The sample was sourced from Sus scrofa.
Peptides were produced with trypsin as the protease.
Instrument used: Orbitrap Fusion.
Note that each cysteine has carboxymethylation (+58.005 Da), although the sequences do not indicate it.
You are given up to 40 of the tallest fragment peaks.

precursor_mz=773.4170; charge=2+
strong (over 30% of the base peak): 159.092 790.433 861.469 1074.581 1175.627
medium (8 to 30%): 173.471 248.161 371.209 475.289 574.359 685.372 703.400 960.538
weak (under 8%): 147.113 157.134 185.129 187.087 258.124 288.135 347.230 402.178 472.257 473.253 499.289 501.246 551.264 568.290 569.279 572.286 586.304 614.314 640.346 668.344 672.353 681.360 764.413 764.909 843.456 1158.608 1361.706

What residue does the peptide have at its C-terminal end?
K, that is, lysine.

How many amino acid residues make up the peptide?
Peptide length = 14 residues.

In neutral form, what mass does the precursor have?
Mass (neutral) 1544.819 Da, computed as (m/z − 1.00728) × 2.

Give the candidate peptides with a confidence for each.
LAWTNVASEVQVTK
Chance of being right: 99%

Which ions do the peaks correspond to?
147.11 (y1), 157.13 (a2), 159.09 (imm(W)), 185.13 (b2), 248.16 (y2), 258.12 (internal AW), 288.14 (internal WT), 347.23 (y3), 371.21 (b3), 402.18 (internal WTN), 472.26 (b4), 475.29 (y4), 501.25 (internal WTNV), 568.29 (b5-H2O), 569.28 (b5-NH3), 574.36 (y5), 586.30 (b5), 668.34 (b6-NH3), 672.35 (y12-H2O^2), 681.36 (y12^2), 685.37 (b6), 703.40 (y6), 764.41 (p-H2O^2), 764.91 (p-NH3^2), 790.43 (y7), 843.46 (y8-H2O), 861.47 (y8), 960.54 (y9), 1074.58 (y10), 1158.61 (y11-NH3), 1175.63 (y11), 1361.71 (y12)

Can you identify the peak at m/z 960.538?
For m/z 960.538, the assignment is y9: the last 9 residues (VASEVQVTK), charge 1+.

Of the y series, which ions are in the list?
y1, y2, y3, y4, y5, y6, y7, y8, y9, y10, y11 and y12.

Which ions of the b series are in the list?
b2, b3, b4, b5 and b6.